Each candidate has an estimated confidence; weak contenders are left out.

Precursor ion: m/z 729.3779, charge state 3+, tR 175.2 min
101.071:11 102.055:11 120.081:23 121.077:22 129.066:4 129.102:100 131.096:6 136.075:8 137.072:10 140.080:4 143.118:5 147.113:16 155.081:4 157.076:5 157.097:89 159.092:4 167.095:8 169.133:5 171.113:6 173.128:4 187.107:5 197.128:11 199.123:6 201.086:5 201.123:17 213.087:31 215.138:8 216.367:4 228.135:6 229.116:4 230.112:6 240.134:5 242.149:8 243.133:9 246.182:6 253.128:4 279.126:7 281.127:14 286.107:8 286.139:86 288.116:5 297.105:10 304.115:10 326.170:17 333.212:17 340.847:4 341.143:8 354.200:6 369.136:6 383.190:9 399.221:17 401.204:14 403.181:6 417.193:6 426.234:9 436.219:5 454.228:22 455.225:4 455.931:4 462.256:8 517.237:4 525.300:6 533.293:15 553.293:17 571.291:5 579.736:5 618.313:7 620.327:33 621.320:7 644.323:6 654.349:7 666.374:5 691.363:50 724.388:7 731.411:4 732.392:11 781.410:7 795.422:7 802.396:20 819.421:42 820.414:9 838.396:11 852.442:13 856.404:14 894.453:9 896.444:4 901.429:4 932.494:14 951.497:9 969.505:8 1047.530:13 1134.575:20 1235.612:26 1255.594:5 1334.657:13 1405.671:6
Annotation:
mz,ion
129.10,a2
157.10,b2
286.14,b3
691.36,y7
819.42,y8
620.33,y6
213.09,PD internal
1235.61,y12
454.23,PDLGA internal
802.40,y8-NH3
1134.58,y11
399.22,b4
333.21,y3
201.12,VT internal
326.17,LPD internal
147.11,y1
533.29,y5
932.49,y9
401.20,y8-H2O^2
1047.53,y10
852.44,b9
101.07,immonium Q
102.06,immonium E
304.12,TSD internal
243.13,EL internal
894.45,y18^2
383.19,PDLG internal
242.15,IQ internal
215.14,EL-CO internal
462.26,y4
618.31,y12^2
781.41,b8
724.39,b7
230.11,ASA internal
171.11,LG internal
228.14,GAV internal
246.18,y2
403.18,VTSD internal
187.11,SV internal
143.12,LG-CO internal
201.09,AE internal
173.13,VT-CO internal
229.12,VE internal
129.07,GA internal
Top hit: GVELPDLGAVTSDIQASAESVK
ID confidence: 0.99
Competing matches: none found
Modifications: none
Molecular formula: C93H156N24O36
Theoretical neutral mass: 2185.1114 Da
Mass error: +0.2 ppm
Bonds covered: 18 of 21
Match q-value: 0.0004
Source protein: Rhodanese domain-containing protein (LOC112287651, A9SUK7)
Organism: Physcomitrium patens
Order not shown by the fragments: G1-V2, P5-L7

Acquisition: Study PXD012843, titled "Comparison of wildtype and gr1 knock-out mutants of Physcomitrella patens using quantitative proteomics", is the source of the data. The sample analysed here came from Physcomitrium patens. Sample details: material: protonema; treatment: low light; mixed genotypes: wild type background (plastid roGFP2 sensor line) and gr1 knockout. Digestion enzyme: trypsin. MS/MS on Q Exactive, fragmentation by HCD.